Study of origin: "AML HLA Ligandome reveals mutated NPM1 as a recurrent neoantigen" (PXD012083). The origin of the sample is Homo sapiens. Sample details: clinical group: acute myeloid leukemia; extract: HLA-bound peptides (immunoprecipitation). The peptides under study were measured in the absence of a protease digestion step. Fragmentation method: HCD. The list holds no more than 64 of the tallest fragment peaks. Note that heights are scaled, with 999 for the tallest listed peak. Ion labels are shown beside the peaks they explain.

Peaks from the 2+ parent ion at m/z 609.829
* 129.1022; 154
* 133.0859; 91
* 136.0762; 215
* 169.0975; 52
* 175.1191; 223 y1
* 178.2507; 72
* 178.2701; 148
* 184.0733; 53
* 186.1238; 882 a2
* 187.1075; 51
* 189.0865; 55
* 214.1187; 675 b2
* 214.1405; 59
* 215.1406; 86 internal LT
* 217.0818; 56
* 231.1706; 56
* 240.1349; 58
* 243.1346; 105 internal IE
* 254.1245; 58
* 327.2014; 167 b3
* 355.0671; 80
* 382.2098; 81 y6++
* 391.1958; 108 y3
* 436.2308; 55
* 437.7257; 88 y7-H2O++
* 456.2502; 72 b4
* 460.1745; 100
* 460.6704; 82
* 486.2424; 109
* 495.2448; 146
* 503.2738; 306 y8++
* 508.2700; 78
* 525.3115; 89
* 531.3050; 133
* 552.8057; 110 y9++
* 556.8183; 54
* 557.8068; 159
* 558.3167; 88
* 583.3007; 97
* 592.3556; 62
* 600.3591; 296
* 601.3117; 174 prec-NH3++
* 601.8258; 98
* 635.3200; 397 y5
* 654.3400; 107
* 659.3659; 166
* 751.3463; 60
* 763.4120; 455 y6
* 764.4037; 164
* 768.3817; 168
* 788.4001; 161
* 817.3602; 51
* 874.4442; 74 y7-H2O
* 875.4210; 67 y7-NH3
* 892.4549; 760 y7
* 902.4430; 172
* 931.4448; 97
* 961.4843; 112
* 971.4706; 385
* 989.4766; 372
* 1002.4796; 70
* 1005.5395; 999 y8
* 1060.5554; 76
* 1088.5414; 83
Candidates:
* NVIEKMLTDR, 99%
Mods: none
Formula: C51H91N15O17S
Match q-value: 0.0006
Protein: Patatin-like phospholipase domain-containing protein 6 (PNPLA6, Q8IY17)
Protein's organism: Homo sapiens
Neutral mass: 1217.643 Da
Order not shown by the fragments: M6-L7, T8-D9
Probable second peptide in the scan: ESAYNAFNRF [z=2] - b2 at 217.0818 | y3 at 436.2308 | y4 at 583.3007 | y5 at 654.3400 | y6 at 768.3817 | y7 at 931.4448 | y8 at 1002.4796